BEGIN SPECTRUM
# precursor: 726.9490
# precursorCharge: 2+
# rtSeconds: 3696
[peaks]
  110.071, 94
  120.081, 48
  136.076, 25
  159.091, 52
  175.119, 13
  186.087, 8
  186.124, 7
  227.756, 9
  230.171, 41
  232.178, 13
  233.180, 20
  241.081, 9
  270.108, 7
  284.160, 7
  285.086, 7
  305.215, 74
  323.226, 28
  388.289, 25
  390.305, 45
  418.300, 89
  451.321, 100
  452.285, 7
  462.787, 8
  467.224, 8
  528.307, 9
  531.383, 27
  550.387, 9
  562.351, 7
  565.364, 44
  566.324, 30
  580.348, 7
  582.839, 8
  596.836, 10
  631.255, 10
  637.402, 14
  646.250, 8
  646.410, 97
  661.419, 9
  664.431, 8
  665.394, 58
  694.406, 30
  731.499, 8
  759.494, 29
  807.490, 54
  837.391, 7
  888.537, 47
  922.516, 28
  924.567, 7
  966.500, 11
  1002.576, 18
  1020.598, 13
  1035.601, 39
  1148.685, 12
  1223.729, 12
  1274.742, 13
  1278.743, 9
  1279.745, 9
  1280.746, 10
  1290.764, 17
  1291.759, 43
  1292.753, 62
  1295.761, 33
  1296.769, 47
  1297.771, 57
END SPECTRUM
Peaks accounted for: 451.321: y1; 646.410: b3; 418.300: b1; 305.215: cleaved tag; 807.490: y4; 888.537: b5; 390.305: a1; 565.364: y2; 1035.601: y6; 694.406: y3; 759.494: b4; 922.516: y5; 531.383: b2; 1002.576: b6; 731.499: a4
Leading candidate: (tmtpro)-ILDLENK(tmtpro) [0.80]; alternatively (tmtpro)-LLDIENK(tmtpro) [0.20]
I/L variants: identical fragment masses.
Measured neutral mass: 1451.883 Da

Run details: The sample was obtained from Homo sapiens. Conditions of this sample: material: cells. Enzyme used for proteolysis: trypsin. Frag. method: HCD.